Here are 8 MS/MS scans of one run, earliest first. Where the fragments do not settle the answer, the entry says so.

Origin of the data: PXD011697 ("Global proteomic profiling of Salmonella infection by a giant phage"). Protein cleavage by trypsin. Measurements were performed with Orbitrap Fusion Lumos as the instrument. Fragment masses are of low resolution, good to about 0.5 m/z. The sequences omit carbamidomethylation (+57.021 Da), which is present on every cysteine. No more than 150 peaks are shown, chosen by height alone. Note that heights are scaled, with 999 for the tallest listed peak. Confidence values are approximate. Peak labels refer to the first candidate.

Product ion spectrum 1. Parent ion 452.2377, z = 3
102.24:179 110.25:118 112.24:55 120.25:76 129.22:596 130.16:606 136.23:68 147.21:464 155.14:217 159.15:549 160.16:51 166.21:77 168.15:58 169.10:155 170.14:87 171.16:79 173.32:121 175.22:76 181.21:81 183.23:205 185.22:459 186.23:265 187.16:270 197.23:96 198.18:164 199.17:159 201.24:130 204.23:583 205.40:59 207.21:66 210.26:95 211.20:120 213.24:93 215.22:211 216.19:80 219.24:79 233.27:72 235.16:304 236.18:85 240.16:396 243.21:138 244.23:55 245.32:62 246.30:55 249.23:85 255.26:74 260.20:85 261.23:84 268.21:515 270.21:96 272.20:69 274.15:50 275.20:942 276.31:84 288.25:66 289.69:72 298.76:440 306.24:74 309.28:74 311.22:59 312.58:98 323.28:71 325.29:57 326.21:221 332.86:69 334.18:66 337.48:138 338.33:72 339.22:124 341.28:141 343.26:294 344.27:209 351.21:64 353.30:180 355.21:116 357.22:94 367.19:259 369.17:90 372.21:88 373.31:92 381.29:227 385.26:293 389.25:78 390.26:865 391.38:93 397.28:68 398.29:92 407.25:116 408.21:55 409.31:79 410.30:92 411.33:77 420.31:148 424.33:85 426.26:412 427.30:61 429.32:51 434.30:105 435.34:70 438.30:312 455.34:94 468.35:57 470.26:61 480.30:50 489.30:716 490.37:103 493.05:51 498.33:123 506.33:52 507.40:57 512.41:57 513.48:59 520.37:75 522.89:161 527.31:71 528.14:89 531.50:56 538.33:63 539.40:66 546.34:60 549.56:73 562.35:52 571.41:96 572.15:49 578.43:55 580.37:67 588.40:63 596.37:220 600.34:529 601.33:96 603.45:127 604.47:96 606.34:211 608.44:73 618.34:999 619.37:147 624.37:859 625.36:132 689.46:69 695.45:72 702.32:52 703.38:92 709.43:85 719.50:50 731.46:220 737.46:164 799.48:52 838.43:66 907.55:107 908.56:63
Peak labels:
  129.22 y1-H2O
  130.16 y1-NH3
  147.21 y1
  159.15 imm W
  169.10 b3++
  187.16 y2-NH3
  204.23 y2
  240.16 b2
  275.20 y3
  309.28 a3
  369.17 b6++
  372.21 y4-H2O
  390.26 y4
  391.38 y4 isotope
  420.31 b4-H2O
  438.30 b4
  489.30 y5
  490.37 y5 isotope
  606.34 b5-H2O
  618.34 y6
  619.37 y6 isotope
  624.37 b5
  625.36 b5 isotope
  731.46 y7
  737.46 b6
Match: E(-18.01)KPTWLEVDAGK [fairly high]
Formula: C62H95N15O19 | Precursor mass error: -1.2 ppm | Matched intensity: 41% | Precursor neutral mass: 1353.691 Da | Order taken from the database: E1-K2

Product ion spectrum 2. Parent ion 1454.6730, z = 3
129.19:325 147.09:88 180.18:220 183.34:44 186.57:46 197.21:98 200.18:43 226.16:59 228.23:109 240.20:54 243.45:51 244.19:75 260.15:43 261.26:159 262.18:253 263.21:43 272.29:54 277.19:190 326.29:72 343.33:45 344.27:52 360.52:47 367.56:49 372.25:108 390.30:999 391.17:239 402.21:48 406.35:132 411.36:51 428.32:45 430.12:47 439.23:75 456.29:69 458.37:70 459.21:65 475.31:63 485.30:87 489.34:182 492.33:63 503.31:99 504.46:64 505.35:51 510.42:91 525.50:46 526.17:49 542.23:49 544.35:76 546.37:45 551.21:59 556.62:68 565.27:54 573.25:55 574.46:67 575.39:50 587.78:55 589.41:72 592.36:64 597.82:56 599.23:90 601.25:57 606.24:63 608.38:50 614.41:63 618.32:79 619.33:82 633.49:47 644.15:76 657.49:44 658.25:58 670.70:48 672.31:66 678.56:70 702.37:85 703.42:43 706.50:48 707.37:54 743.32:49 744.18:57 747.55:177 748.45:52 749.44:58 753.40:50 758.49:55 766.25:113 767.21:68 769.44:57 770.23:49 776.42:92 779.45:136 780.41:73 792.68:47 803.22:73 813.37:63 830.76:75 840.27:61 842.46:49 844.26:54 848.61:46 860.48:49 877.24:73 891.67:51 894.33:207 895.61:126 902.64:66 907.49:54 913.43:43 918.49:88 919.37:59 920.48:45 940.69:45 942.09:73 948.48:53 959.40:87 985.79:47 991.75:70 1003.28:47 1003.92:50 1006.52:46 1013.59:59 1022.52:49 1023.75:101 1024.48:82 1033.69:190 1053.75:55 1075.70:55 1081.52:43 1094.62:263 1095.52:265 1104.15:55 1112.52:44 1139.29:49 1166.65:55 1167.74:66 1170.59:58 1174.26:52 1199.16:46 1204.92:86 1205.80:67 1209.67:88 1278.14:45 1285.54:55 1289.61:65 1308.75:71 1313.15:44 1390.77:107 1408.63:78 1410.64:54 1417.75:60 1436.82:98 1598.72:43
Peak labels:
  129.19 y1-H2O
  147.09 y1
  261.26 b2
  262.18 y2
  372.25 b3-H2O or y3-H2O
  390.30 y3
  391.17 y3 isotope
  485.30 b4-H2O
  489.34 y4
  503.31 b4
  574.46 b5
  618.32 y5
  702.37 b6
  703.42 b6 isotope
  747.55 y6
  748.45 y6 isotope
  894.33 y7
  1023.75 y8
  1033.69 y18++
  1094.62 y9
  1095.52 b9
  1166.65 b10
  1204.92 y22++ or b23++
  1209.67 y10
  1308.75 y11
  1390.77 y12-NH3
Match: LM(+15.99)EIAQQQHAQQQAGSADASANNAKDDDVVDAEFEEVKDK with an M+2 precursor [fairly high]
Formula: C179H283N53O72S | Matched intensity: 36% | Precursor neutral mass: 4360.997 Da (M+2 peak) | Order taken from the database: L1-M2, E3-I4, Q7-H9, Q11-N22, N23-V29

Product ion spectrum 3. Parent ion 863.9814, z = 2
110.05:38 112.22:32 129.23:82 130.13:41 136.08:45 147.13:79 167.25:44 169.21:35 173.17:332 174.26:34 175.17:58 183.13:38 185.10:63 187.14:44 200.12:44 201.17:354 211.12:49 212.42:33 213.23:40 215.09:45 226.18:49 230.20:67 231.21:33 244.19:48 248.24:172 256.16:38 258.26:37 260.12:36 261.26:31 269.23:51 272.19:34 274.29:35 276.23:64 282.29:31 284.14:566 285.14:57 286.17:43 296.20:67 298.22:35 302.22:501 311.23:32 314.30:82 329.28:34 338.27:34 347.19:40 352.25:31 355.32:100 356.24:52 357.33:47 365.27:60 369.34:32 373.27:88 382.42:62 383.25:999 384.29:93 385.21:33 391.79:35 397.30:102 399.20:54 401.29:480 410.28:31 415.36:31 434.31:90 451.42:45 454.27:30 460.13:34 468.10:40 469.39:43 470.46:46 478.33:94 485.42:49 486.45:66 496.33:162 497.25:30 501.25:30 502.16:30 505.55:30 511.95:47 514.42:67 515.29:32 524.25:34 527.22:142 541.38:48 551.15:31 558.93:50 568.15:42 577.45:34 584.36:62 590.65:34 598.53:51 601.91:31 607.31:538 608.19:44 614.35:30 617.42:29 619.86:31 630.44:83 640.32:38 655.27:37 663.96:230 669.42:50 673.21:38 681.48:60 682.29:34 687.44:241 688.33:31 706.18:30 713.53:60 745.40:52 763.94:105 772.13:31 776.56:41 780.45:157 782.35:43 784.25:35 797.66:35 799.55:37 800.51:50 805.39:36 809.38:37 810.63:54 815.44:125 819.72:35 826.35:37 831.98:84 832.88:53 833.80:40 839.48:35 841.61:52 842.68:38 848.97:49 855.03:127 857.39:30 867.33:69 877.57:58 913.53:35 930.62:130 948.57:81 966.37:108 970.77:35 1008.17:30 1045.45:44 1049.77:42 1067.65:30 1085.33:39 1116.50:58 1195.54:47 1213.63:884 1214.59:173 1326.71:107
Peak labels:
  129.23 y1-H2O
  147.13 y1
  173.17 a2
  183.13 b2-H2O
  201.17 b2
  230.20 y2-H2O
  248.24 y2
  274.29 a3
  284.14 b3-H2O
  302.22 b3
  329.28 y3-H2O
  347.19 y3
  373.27 a4
  383.25 b4-H2O
  384.29 b4-H2O isotope
  401.29 b4
  434.31 y4
  486.45 a5
  496.33 b5-H2O
  497.25 b5-H2O isotope
  607.31 y12++
  630.44 y6
  663.96 y13++
  669.42 y7-H2O
  687.44 y7
  688.33 y7 isotope
  763.94 y15++
  815.44 y8
  855.03 parent-H2O++
  913.53 y9-NH3
  930.62 y9
  1213.63 y12
  1214.59 y12 isotope
  1326.71 y13
Match: SITVLPADDKGPVSVTK [high]
Formula: C76H131N19O26 | Precursor mass error: -1.7 ppm | Matched intensity: 57% | Precursor neutral mass: 1725.948 Da | Order taken from the database: S1-I2, P6-D8, P12-V13

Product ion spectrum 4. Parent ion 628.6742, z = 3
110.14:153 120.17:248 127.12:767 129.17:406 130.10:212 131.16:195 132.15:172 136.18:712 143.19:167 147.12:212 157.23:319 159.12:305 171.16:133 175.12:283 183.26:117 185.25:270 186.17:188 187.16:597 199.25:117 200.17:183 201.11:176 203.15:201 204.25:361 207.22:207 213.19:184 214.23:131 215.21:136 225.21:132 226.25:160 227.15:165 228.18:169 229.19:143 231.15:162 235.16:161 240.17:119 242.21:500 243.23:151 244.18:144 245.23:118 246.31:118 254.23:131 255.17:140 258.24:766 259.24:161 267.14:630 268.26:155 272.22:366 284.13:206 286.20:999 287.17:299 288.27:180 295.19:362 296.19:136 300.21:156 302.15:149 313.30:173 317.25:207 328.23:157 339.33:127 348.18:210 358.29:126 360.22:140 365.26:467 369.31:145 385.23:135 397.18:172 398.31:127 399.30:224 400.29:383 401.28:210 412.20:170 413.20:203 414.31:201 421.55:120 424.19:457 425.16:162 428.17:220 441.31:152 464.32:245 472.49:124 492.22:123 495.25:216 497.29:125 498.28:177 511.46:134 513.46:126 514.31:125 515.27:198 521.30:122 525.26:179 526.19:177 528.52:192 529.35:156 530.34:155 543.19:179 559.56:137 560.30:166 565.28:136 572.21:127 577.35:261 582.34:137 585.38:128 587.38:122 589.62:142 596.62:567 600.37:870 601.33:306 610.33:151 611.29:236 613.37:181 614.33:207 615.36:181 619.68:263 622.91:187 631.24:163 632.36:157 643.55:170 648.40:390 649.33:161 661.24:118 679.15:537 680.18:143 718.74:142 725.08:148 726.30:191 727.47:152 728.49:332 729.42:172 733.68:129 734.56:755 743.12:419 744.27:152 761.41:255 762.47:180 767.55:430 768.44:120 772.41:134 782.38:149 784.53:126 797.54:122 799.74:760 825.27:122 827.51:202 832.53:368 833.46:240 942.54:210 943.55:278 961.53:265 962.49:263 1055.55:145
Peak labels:
  129.17 y1-H2O
  147.12 y1
  159.12 imm W
  204.25 y2
  258.24 a2
  286.20 b2
  317.25 y3
  399.30 b3
  528.52 y9++
  600.37 y5
  601.33 y5 isotope
  643.55 y11++
  679.15 y12++
  728.49 y6
  729.42 y6 isotope
  743.12 y13++
  799.74 y14++
  827.51 y7
  942.54 y8
  1055.55 y9
Match: VWLQADDIDVKPWLGK with an M+1 precursor [high]
Formula: C89H135N21O24 | Matched intensity: 22% | Precursor neutral mass: 1883.001 Da (M+1 peak) | Order taken from the database: V1-W2, P12-W13

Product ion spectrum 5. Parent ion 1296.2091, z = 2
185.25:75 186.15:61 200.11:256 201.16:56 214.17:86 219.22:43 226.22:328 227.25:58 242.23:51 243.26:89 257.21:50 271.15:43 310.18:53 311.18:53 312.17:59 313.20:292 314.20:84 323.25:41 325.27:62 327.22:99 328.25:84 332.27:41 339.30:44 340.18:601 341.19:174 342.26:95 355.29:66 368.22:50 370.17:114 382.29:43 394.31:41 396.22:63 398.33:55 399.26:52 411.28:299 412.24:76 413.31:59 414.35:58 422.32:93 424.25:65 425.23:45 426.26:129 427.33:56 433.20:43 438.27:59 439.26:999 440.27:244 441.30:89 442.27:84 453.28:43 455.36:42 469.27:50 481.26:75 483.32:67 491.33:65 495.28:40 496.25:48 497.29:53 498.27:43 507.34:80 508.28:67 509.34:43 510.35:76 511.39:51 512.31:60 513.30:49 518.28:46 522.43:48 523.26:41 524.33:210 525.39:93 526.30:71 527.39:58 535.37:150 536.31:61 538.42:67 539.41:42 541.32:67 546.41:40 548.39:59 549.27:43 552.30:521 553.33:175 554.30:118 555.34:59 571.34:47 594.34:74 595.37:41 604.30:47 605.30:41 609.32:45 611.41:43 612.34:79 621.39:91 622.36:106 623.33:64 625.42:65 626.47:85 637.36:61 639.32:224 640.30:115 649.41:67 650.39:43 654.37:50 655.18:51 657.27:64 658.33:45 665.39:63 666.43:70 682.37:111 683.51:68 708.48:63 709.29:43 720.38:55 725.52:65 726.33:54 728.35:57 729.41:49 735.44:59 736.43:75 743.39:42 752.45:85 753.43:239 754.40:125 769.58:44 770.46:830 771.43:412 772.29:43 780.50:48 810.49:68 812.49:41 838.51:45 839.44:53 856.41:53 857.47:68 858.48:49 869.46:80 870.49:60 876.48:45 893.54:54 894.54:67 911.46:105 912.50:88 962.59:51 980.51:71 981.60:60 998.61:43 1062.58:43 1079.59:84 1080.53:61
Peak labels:
  200.11 b2
  219.22 y2
  313.20 b3
  332.27 y3
  426.26 b4
  554.30 b5
  654.37 a6
  665.39 b6-NH3
  682.37 b6
  735.44 b7-H2O
  736.43 b7-NH3
  752.45 y7-H2O
  753.43 b7
  754.40 b7 isotope
  770.46 y7
  771.43 y7 isotope
  810.49 b8
  869.46 y8
  893.54 b9-H2O
  894.54 b9-NH3
  911.46 b9
  998.61 b10
  1079.59 b11-H2O
Match: AQILQQAGTSVLAQANQVPQNVLSL [fairly high]
Formula: C112H191N33O37 | Precursor mass error: -1.6 ppm | Matched intensity: 24% | Precursor neutral mass: 2590.404 Da | Order taken from the database: A1-Q2, V11-Q17, P19-V22, S24-L25

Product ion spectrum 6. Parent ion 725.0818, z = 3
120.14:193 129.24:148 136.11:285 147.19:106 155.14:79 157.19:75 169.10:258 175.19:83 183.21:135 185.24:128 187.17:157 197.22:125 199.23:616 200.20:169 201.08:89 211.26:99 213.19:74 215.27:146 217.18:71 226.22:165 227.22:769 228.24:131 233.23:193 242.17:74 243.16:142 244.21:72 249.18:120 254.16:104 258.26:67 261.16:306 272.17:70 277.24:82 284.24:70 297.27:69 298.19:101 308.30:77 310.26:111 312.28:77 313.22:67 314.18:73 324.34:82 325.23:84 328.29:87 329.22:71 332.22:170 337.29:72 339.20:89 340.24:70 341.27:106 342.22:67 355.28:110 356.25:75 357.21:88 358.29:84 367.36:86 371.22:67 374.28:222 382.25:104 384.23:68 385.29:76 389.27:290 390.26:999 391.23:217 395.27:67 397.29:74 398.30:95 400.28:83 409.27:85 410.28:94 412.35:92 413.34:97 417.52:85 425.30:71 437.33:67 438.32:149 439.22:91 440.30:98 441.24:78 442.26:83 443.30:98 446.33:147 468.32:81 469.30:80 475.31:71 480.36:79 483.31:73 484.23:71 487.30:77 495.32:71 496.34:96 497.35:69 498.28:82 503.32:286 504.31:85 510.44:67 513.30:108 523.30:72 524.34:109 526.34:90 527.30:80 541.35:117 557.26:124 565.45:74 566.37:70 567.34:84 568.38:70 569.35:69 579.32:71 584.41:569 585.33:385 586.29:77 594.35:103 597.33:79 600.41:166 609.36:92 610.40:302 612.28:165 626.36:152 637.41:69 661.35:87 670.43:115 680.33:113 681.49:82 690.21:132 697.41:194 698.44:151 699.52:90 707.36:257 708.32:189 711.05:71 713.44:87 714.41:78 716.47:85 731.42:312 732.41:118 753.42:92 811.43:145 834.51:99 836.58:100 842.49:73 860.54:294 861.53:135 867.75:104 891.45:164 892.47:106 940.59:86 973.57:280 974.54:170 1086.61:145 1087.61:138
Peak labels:
  120.14 imm F
  136.11 imm Y
  147.19 y1
  199.23 a2
  227.22 b2
  243.16 y2-H2O
  261.16 y2
  374.28 y3
  390.26 b3
  391.23 b3 isotope
  503.32 b4
  504.31 b4 isotope
  584.41 y5
  600.41 b5
  670.43 y12++
  731.42 y6
  732.41 y6 isotope
  834.51 b7
  842.49 y7-H2O
  860.54 y7
  861.53 y7 isotope
  891.45 b8
  892.47 b8 isotope
  973.57 y8
  974.54 y8 isotope
  1086.61 y9
Match: (+26.02)-SLYIPYAGPVLLEFPLLNK [fairly high]
Precursor mass error: +0.0 ppm | Matched intensity: 35% | Precursor neutral mass: 2172.224 Da | Order taken from the database: S1-L2, Y6-A7, P9-V10, P15-L16

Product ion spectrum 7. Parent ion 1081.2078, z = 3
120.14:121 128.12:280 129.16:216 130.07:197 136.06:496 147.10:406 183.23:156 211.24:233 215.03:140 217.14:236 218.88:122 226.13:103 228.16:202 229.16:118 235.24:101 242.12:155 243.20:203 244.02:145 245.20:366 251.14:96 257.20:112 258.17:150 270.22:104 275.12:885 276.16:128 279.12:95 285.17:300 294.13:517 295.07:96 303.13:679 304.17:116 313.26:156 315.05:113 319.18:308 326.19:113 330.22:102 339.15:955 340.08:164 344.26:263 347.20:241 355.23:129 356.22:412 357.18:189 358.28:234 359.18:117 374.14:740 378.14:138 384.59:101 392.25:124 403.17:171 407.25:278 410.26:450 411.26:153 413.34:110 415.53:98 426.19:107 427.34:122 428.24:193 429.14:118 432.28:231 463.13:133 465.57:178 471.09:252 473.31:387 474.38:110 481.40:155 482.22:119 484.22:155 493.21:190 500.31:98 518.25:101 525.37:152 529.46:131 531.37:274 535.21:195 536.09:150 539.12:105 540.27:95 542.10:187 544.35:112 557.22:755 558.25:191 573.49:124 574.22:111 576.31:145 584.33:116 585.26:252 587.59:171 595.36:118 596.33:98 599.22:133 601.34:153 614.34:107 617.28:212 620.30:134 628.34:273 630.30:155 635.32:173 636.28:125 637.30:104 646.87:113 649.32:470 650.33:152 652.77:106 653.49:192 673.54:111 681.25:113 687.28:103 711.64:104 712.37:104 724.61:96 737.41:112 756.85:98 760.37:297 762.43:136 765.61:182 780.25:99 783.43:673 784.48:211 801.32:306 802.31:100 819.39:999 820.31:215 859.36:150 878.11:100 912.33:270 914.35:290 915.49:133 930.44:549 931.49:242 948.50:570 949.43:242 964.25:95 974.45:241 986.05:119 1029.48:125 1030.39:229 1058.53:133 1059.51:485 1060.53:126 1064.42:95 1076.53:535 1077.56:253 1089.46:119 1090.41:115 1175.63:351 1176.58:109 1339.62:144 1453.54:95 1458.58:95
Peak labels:
  120.14 imm F
  128.12 a1
  136.06 imm Y
  147.10 y1
  275.12 a2
  285.17 b2-H2O
  294.13 y2
  303.13 b2
  374.14 b3
  407.25 y3
  410.26 y7++
  518.25 y4-NH3
  535.21 y4
  584.33 b5
  649.32 y5
  650.33 y5 isotope
  712.37 b6
  762.43 y6
  783.43 b7
  784.48 b7 isotope
  819.39 y7
  820.31 y7 isotope
  930.44 b8
  948.50 y8
  949.43 y8 isotope
  1058.53 y9-H2O
  1059.51 y9-NH3
  1060.53 y9-NH3 isotope
  1076.53 y9
  1077.56 y9 isotope
  1175.63 y10
  1176.58 y10 isotope
Match: (+42.01)-LFAPLQAM(+15.99)PFIDGTEVDYVQEGLNQLFK [medium]
Precursor neutral mass: 3240.602 Da

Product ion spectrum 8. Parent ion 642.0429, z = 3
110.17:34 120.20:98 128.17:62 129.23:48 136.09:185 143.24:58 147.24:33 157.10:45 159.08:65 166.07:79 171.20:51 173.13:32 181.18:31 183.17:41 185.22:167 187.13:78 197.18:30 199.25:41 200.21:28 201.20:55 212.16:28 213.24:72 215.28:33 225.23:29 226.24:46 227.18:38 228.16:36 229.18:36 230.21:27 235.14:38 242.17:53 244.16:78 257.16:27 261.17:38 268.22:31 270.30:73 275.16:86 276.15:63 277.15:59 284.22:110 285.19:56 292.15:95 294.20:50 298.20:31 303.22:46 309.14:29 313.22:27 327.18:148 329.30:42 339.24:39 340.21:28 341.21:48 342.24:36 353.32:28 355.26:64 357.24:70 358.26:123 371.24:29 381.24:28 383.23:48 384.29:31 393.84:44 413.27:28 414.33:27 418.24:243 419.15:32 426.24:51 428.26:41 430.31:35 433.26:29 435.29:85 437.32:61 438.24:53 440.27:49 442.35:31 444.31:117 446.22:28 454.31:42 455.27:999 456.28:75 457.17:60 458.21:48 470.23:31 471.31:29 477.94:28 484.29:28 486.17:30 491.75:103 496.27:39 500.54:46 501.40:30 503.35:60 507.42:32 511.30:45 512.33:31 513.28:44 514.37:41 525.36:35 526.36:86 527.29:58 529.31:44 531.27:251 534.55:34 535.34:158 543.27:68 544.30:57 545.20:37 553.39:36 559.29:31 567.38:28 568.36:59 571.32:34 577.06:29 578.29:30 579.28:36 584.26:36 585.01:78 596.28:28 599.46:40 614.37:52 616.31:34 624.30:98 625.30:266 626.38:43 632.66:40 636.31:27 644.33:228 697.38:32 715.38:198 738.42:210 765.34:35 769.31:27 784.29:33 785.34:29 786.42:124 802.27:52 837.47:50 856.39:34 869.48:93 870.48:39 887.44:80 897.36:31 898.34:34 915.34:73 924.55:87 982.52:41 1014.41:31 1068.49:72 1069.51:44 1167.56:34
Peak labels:
  120.20 imm F
  261.17 y2
  275.16 a2
  303.22 b2
  358.26 y3
  418.24 b3
  419.15 b3 isotope
  444.31 b8++
  455.27 y4
  456.28 y4 isotope
  491.75 b9-H2O++
  531.27 b4
  535.34 b10-H2O++
  568.36 y5
  625.30 y6
  644.33 b5
  715.38 b6
  738.42 y7
  786.42 b7
  837.47 y8
  869.48 b8-H2O
  870.48 b8-H2O isotope
  887.44 b8
  924.55 y9
Match: (+42.01)-LFDIIAATLSVLGIPPNK [medium]
Precursor neutral mass: 1923.107 Da